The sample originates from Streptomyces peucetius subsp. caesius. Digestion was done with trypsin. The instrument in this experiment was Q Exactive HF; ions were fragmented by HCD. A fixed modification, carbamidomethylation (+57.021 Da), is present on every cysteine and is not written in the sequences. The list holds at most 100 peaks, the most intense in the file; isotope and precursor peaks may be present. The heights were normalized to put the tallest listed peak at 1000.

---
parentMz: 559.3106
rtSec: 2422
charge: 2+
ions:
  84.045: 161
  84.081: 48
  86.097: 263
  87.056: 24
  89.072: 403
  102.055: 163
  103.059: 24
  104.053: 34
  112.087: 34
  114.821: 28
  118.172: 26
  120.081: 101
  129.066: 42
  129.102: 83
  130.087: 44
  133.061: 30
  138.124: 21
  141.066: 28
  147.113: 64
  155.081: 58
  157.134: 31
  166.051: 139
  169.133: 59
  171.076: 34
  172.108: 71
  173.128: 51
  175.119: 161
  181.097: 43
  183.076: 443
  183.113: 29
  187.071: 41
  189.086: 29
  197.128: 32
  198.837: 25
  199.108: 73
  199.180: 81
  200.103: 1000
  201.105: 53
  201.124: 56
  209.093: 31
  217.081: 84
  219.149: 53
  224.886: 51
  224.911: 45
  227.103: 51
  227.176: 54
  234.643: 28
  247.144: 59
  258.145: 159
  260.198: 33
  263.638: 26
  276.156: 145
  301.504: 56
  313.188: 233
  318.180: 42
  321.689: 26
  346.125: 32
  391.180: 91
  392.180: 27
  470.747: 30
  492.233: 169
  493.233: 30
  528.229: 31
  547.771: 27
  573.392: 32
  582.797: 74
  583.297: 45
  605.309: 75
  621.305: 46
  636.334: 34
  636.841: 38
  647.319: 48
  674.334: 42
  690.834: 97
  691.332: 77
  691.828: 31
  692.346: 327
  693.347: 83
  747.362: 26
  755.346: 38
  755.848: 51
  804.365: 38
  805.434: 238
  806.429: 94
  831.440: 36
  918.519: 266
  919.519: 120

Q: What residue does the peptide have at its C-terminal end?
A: The residue is lysine (K).

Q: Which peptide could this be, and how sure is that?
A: AQLLSLTDEK
Confidence: high
Competing matches: none found

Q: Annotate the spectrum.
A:
84.045  imm(E-18)
84.081  imm(K-17)
86.097  imm(L/I)
102.055  imm(E)
103.059  imm(E) M+1
129.102  y1-18
130.087  y1-17
147.113  y1
172.108  a2
173.128  int. LS-28
183.076  b2-17
183.113  int. LS-18
189.086  int. TD-28
199.180  int. LL-28
200.103  b2
201.105  b2 M+1
201.124  int. LS
217.081  int. TD
227.176  int. LL
258.145  y2-18
276.156  y2
313.188  b3
346.125  int. TDE
391.180  y3
392.180  y3 M+1
492.233  y4
493.233  y4 M+1
605.309  y5
674.334  y6-18
692.346  y6
693.347  y6 M+1
805.434  y7
918.519  y8
919.519  y8 M+1